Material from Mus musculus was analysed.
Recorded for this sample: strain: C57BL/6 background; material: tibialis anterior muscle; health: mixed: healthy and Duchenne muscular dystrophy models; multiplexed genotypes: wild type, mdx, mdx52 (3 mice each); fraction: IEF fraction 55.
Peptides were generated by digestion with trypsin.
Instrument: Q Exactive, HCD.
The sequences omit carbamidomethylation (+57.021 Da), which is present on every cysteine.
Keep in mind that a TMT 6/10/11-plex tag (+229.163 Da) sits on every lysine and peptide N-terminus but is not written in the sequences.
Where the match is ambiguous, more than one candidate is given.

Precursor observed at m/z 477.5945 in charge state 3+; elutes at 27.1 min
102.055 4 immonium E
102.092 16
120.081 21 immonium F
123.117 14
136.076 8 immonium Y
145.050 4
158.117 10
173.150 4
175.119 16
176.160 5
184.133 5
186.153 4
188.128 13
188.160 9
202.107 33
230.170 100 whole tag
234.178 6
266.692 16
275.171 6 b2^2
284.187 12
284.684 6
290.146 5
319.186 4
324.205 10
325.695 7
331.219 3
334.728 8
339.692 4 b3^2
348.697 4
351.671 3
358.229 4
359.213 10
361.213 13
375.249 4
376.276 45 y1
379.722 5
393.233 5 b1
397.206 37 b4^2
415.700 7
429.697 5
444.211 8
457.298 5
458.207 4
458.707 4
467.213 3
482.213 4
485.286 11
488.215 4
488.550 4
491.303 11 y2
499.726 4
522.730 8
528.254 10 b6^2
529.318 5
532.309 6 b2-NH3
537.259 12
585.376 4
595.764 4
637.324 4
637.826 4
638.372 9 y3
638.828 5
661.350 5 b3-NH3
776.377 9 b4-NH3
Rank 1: YREN[Deamidated]FDK - 99%
PTMs: deamidation on N4; Molecular formula: C59[13C]8H101N13[15N]2O19; Precursor error: +0.7 ppm; Explained intensity: 44%; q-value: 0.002; Neutral mass: 1429.762 Da; Order not fixed by the main ion series: none